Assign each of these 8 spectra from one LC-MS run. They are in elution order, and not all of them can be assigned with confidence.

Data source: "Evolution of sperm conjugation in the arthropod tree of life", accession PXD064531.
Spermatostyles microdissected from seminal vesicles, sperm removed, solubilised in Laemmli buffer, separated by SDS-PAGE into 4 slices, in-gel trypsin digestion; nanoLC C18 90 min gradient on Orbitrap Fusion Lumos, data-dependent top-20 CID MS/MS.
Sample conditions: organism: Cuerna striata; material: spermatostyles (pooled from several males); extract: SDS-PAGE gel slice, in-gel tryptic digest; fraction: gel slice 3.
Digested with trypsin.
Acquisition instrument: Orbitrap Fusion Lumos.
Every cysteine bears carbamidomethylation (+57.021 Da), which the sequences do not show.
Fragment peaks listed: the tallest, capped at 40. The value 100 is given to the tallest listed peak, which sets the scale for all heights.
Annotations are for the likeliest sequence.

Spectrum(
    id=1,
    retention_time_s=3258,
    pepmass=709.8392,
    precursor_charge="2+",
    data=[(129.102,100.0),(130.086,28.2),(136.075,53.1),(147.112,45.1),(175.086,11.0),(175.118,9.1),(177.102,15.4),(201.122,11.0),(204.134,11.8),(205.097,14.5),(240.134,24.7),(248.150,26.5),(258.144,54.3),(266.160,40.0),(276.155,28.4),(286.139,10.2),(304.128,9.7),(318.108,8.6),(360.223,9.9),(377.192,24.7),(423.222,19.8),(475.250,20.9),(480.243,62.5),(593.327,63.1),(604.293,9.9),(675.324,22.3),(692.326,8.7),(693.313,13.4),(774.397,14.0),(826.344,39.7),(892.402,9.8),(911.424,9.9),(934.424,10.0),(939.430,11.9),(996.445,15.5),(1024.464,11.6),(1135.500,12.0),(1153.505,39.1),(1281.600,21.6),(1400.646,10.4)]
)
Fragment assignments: 147.112: y(1) +K, 276.155: y(2) +E, 423.222: y(3) +F, 480.243: y(4) +G, 593.327: y(5) +I, 1024.464: y(8) +NW(+15.99)D, 1153.505: y(9) +E, 1281.600: y(10) +K, 266.160: b(2) +HK, 826.344: b(6), 939.430: b(7) +I, 996.445: b(8) +G, 129.102: y(1)-H2O, 130.086: y(1)-NH3, 258.144: y(2)-H2O, 1135.500: y(9)-H2O, 248.150: b(2)-H2O, 377.192: b(3)-H2O, 693.313: b(5)-H2O, 177.102: int GF-CO, 205.097: int GF, 286.139: int DIG, 318.108: int W(+15.99)D
Peptide matches:
1) HKENW(+15.99)DIGFEK (70%)
Precursor neutral mass: 1417.664 Da

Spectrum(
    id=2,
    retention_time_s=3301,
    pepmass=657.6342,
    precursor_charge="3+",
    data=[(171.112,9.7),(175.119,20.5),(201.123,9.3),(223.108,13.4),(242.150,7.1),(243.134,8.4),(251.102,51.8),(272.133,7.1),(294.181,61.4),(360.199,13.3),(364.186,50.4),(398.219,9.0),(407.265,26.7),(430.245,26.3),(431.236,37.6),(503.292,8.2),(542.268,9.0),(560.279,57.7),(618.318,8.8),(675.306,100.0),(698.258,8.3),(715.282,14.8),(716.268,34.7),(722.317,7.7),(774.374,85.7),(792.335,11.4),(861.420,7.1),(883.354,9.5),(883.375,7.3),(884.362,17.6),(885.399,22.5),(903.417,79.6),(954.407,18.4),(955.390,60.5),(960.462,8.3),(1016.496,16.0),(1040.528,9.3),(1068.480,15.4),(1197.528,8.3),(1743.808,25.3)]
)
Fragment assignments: 175.119: y(1) +R, 360.199: y(3) +AN, 431.236: y(4) +A, 560.279: y(5) +E, 675.306: y(6) +D, 774.374: y(7) +V, 903.417: y(8) +E, 1016.496: y(9) +I, 716.268: b(6), 955.390: b(9) +PAA, 1068.480: b(10) +I, 272.133: y(2)-NH3, 542.268: y(5)-H2O, 885.399: y(8)-H2O, 698.258: b(6)-H2O, 251.102: a(2), 243.134: int IE
Peptide matches:
1) YDNHN(+0.98)APAAIEVDEAANR (55%)
2) YDN(+0.98)HNAPAAIEVDEAANR (35%)
Precursor neutral mass: 1969.881 Da

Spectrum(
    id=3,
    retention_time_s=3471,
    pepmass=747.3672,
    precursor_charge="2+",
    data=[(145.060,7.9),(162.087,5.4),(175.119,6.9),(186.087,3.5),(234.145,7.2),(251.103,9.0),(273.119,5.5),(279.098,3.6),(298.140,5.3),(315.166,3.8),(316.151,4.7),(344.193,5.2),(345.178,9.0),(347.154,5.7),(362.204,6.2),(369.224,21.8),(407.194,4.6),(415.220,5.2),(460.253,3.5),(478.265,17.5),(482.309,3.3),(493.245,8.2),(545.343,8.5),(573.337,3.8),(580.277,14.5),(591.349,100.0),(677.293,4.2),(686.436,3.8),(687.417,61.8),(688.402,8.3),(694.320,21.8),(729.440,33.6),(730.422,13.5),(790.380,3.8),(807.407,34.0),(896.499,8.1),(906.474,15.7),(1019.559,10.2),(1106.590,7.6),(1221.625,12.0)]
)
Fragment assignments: 234.145: y(2) +SK, 362.204: y(3) +Q, 493.245: y(4) +M, 580.277: y(5) +S, 694.320: y(6) +N, 807.407: y(7) +I, 906.474: y(8) +V, 1019.559: y(9) +L, 1106.590: y(10) +S, 1221.625: y(11) +N(+0.98), 145.060: b(2) +SG, 273.119: b(3) +Q, 344.193: y(3)-H2O, 345.178: y(3)-NH3, 677.293: y(6)-NH3, 790.380: y(7)-NH3, 298.140: int N(+0.98)SL-H2O, 315.166: int INS, 316.151: int N(+0.98)SL, 415.220: int N(+0.98)SLV
Peptide matches:
1) SGQN(+0.98)SLVINSMQSK (99%)
Explained intensity: 37%
Precursor neutral mass: 1492.720 Da

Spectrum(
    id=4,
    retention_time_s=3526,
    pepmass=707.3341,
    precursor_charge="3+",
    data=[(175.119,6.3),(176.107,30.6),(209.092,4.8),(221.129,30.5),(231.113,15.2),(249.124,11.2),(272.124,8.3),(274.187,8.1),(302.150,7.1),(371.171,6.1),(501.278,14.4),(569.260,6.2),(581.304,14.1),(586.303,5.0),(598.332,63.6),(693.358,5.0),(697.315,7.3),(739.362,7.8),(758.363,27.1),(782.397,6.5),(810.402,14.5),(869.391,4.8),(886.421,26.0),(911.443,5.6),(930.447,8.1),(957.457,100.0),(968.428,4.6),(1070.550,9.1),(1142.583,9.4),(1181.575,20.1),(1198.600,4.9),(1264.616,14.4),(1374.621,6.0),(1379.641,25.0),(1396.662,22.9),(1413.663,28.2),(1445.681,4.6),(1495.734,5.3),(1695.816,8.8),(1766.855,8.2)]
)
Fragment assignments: 693.358: y(6)
Peptide matches:
1) AGGQTM(+15.99)LAGWEGNHSISCVK picked at isotope +1 (40%)
2) AGGQTMLAGW(+15.99)EGNHSISCVK picked at isotope +1 (15%)
Precursor neutral mass: 2118.980 Da (M+1 peak)

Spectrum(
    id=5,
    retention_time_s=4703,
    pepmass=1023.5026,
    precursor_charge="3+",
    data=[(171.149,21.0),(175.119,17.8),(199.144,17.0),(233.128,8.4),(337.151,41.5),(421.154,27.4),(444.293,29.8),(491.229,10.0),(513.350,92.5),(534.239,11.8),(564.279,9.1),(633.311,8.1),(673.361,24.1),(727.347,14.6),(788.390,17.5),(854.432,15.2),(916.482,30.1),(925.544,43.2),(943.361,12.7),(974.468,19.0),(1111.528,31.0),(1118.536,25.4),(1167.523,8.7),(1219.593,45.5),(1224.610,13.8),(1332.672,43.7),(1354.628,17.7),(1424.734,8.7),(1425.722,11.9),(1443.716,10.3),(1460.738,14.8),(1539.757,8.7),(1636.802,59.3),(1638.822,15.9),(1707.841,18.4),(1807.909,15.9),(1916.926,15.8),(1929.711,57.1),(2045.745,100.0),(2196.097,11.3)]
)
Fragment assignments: 175.119: y(1) +R, 513.350: y(4) +PIK, 974.468: y(8), 1111.528: y(9) +H, 1224.610: y(10) +I, 1424.734: y(12) +TV, 1539.757: y(13) +D, 1636.802: y(14) +P, 1707.841: y(15) +A, 854.432: y(15) 2+, 199.144: b(2) +VV, 1118.536: b(20)-H2O 2+, 171.149: a(2), 421.154: int PYC, 534.239: int PYCI
Peptide matches:
1) VVETDPSPYCIVAPDTVIHCEGDPIKR picked at isotope +1 (90%)
Explained intensity: 39%
Precursor neutral mass: 3067.486 Da (M+1 peak)

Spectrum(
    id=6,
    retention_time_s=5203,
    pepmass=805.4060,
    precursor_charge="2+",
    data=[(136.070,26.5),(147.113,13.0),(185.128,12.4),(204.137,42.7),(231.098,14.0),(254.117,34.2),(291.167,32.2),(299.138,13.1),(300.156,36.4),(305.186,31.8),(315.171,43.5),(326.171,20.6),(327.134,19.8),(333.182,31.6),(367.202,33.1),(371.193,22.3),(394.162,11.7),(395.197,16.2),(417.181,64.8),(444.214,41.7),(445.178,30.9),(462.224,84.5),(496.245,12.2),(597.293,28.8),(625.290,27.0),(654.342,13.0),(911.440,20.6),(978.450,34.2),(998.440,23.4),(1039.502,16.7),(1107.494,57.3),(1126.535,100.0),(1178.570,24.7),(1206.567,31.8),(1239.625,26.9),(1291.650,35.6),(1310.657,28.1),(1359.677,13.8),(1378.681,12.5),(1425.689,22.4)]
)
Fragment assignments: 147.113: y(1) +K, 204.137: y(2) +G, 291.167: y(3) +S, 654.342: y(6) +E(+21.98)VI, 911.440: y(9) +AAD, 1039.502: y(10) +Q, 1126.535: y(11) +S, 1239.625: y(12) +I, 1310.657: y(13) +A, 1425.689: y(14) +D, 185.128: b(2) +IA, 300.156: b(3) +D, 371.193: b(4) +A, 1107.494: b(11), 1206.567: b(12) +V, 1178.570: a(12)
Peptide matches:
1) IADAISQAADEVISGK with a sodium ion in place of a proton (+21.982 Da); the site is not settled (90%)
Precursor neutral mass: 1608.797 Da

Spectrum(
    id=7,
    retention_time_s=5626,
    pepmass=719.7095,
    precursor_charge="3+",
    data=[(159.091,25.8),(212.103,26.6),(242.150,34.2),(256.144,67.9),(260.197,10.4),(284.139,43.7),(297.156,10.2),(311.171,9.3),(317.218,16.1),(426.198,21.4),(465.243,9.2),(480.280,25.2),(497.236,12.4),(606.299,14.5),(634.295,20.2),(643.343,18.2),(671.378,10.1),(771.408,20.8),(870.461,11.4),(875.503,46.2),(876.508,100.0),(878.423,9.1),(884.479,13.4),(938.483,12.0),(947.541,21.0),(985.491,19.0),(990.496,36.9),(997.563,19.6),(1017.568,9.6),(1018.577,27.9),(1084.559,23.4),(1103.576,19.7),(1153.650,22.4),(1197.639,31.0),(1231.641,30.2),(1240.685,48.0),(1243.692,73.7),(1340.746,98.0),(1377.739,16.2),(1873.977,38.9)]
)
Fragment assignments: 260.197: y(2) +LK, 317.218: y(3) +G, 480.280: y(4) +Y, 643.343: y(5) +Y, 771.408: y(6) +Q, 884.479: y(7) +L, 997.563: y(8) +L, 1153.650: y(10) +GV, 1240.685: y(11) +S, 1377.739: y(12) +H, 1873.977: y(17), 284.139: b(2) +PW, 256.144: a(2), 311.171: int PNV, 426.198: int PNVD, 497.236: int YYGL, 634.295: int PNVDAH, 159.091: immonium W
Peptide matches:
1) PWPNVDAHSGVLLQYYGLK (99%)
Explained intensity: 40%
Precursor neutral mass: 2156.107 Da
Peptide ends: one end was not made by the enzyme

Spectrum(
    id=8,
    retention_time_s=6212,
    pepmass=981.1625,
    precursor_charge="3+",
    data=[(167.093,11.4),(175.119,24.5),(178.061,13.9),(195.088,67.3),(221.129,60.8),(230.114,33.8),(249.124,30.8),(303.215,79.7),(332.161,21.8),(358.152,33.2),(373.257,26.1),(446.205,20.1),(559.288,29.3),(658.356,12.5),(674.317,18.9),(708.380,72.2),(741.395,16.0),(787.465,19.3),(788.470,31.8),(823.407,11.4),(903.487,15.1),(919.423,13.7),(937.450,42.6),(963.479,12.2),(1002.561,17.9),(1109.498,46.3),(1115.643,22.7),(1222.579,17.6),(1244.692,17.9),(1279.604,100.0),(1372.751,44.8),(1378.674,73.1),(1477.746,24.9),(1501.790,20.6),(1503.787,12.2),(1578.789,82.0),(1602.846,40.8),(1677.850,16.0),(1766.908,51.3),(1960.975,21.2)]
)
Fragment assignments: 175.119: y(1) +R, 303.215: y(2) +K, 708.380: y(6), 823.407: y(7) +N(+0.98), 937.450: y(8) +N, 1109.498: y(10) +GD, 1222.579: y(11) +L, 1279.604: y(12) +G, 1378.674: y(13) +V, 1477.746: y(14) +V, 1578.789: y(15) +T, 1677.850: y(16) +V, 249.124: b(2) +TF, 332.161: b(3)-H2O, 221.129: a(2), 230.114: int TQ, 446.205: int PAYN, 559.288: int PAYNL, 658.356: int PAYNLV
Peptide matches:
1) TFTQLDPAYNLVTVVGLGDNN(+0.98)AGYNKR (85%)
2) TFTQLDPAYNLVTVVGLGDNNAGYN(+0.98)KR (15%)
Explained intensity: 60%
Precursor neutral mass: 2940.466 Da